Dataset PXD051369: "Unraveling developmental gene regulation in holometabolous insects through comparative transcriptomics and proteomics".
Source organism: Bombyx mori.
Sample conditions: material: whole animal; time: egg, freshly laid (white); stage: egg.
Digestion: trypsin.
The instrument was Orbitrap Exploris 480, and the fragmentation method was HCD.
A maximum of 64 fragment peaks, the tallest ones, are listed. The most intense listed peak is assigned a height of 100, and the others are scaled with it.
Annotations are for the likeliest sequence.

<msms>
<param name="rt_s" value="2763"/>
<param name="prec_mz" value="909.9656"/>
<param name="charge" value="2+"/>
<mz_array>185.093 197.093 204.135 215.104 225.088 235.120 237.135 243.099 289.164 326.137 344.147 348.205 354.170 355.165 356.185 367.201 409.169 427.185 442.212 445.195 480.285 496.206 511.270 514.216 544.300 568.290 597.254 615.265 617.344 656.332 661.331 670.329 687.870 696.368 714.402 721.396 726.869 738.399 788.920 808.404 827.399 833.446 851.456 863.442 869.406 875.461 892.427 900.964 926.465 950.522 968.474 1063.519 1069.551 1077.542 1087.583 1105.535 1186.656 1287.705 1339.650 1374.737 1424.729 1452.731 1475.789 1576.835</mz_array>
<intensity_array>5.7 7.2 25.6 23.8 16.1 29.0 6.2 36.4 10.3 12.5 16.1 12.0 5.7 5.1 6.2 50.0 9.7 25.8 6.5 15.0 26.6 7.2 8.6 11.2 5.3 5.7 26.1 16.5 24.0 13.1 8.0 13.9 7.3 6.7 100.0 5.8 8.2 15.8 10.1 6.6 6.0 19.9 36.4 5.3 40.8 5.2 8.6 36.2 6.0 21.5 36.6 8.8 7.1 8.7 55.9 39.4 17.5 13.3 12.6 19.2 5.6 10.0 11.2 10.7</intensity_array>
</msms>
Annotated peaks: 204.14 y2 | 215.10 a2 | 225.09 b2-H2O | 235.12 internal-HP | 237.14 internal-VH | 243.10 b2 | 326.14 b3-H2O | 344.15 b3 | 348.21 internal-PHL | 367.20 y3 | 427.19 b4-H2O | 445.20 b4 | 480.29 y4 | 511.27 internal-PHLY | 514.22 b5-H2O | 544.30 y9 2+ | 568.29 internal-PHLYG | 615.27 b6-H2O | 617.34 y5 | 670.33 b12 2+ | 687.87 y12 2+ | 714.40 y6 | 726.87 b13 2+ | 738.40 y13 2+ | 788.92 y14 2+ | 808.40 b14 2+ | 851.46 y7 | 869.41 b8 | 900.96 precursor-H2O 2+ | 950.52 y8 | 968.47 b9 | 1077.54 a10 | 1087.58 y9 | 1105.54 b10 | 1186.66 y10 | 1287.71 y11 | 1339.65 b12 | 1374.74 y12 | 1424.73 a13 | 1452.73 b13 | 1475.79 y13 | 1576.84 y14
Top candidate: [Acetyl]-AETTSTVHVHPHLYGK
Probability correct: 90%
Modifications: acetylation on the N-terminus
Molecular formula: C81H123N23O25
Calculated monoisotopic mass: 1817.9060 Da
Precursor mass error: +5.8 ppm
Bonds covered: 13 of 15
Measured neutral mass: 1817.917 Da
Order taken from the database: A1-E2, G15-K16